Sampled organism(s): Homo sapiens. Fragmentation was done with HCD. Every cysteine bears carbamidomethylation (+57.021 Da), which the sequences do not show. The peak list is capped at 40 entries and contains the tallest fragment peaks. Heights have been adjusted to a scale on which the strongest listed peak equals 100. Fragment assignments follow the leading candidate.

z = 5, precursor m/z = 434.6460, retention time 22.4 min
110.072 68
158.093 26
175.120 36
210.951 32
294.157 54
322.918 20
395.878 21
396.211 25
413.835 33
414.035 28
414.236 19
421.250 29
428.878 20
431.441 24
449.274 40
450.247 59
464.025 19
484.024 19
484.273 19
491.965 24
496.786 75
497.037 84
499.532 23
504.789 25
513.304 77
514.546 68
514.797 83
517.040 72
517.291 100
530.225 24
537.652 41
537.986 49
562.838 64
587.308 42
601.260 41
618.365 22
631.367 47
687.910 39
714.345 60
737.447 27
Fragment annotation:
  175.120 y1
  449.274 y7^2+
  513.304 y8^2+
  562.838 y9^2+
  631.367 y10^2+
  421.250 y10^3+
  687.910 y11^2+
  737.447 y12^2+
  491.965 y12^3+
  537.652 y13^3+
  158.093 y1-NH3
  504.789 y8-NH3^2+
  110.072 H immonium
  537.986 y13^3+ iso1
Assignment: [Carbamyl]-TSAQKHVLHVQLNRPNKR
Estimated confidence: probable, 90%
Other candidates: none in contention
Mods: carbamylation on the N-terminus; Precursor mass error: -4.7 ppm; Intensity explained: 35%; Cleavages seen: 8 of 17; From protein: Delta(3,5)-Delta(2,4)-dienoyl-CoA isomerase, mitochondrial (ECH1, Q13011); Residues: 61-78; Organism: Homo sapiens; Precursor neutral mass: 2168.194 Da; Residues the ladder does not order: T1-K5, L12-K17